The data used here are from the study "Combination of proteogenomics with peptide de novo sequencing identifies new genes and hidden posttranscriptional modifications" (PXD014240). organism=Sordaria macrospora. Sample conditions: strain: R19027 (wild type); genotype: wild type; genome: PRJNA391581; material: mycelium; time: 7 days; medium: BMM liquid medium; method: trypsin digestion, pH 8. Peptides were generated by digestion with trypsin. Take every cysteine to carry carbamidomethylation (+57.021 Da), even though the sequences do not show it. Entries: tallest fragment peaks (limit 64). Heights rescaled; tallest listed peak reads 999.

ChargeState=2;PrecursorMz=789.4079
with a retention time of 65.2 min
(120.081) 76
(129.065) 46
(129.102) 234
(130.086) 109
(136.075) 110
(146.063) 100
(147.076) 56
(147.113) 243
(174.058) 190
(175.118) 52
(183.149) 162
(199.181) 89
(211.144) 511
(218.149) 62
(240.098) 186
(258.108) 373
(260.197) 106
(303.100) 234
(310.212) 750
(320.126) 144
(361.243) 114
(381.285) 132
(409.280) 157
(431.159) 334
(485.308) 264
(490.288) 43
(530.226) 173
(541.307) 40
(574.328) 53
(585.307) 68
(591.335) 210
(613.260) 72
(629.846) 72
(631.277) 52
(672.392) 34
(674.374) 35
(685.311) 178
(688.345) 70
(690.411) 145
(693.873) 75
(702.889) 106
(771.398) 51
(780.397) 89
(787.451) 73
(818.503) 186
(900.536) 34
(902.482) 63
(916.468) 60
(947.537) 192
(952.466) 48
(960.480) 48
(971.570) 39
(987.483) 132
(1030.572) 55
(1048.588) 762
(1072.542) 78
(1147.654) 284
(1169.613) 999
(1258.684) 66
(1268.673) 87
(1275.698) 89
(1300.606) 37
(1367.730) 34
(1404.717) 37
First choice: (+42.01)-MEQVTEKVTETLK - 0.99
Mods: acetylation on the N-terminus
Formula: C67H116N16O25S
Matched intensity: 53%
Backbone bonds with an ion: 12 of 12
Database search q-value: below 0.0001
Neutral mass: 1576.801 Da
Stretches of unproven order: none
Peaks accounted for:
(120.081) 76 "none"
(129.065) 46 "none"
(129.102) 234 "y1-H2O+"
(130.086) 109 "y1-NH3+"
(136.075) 110 "none"
(146.063) 100 "a1+"
(147.076) 56 "none"
(147.113) 243 "y1+"
(174.058) 190 "b1+"
(175.118) 52 "none"
(183.149) 162 "none"
(199.181) 89 "none"
(211.144) 511 "none"
(218.149) 62 "none"
(240.098) 186 "int. EQ-H2O"
(258.108) 373 "int. EQ"
(260.197) 106 "y2+"
(303.100) 234 "b2+"
(310.212) 750 "none"
(320.126) 144 "none"
(361.243) 114 "y3+"
(381.285) 132 "none"
(409.280) 157 "none"
(431.159) 334 "b3+"
(485.308) 264 "none"
(490.288) 43 "y4+"
(530.226) 173 "b4+"
(541.307) 40 "none"
(574.328) 53 "y10++"
(585.307) 68 "none"
(591.335) 210 "y5+"
(613.260) 72 "b5-H2O+"
(629.846) 72 "y11-NH3++"
(631.277) 52 "b5+"
(672.392) 34 "y6-H2O+"
(674.374) 35 "none"
(685.311) 178 "none"
(688.345) 70 "none"
(690.411) 145 "y6+"
(693.873) 75 "y12-H2O++"
(702.889) 106 "y12++"
(771.398) 51 "none"
(780.397) 89 "prec-H2O++"
(787.451) 73 "none"
(818.503) 186 "y7+"
(900.536) 34 "none"
(902.482) 63 "none"
(916.468) 60 "none"
(947.537) 192 "y8+"
(952.466) 48 "none"
(960.480) 48 "none"
(971.570) 39 "none"
(987.483) 132 "b8+"
(1030.572) 55 "y9-H2O+"
(1048.588) 762 "y9+"
(1072.542) 78 "none"
(1147.654) 284 "y10+"
(1169.613) 999 "none"
(1258.684) 66 "y11-NH3+"
(1268.673) 87 "none"
(1275.698) 89 "y11+"
(1300.606) 37 "b11-H2O+"
(1367.730) 34 "none"
(1404.717) 37 "none"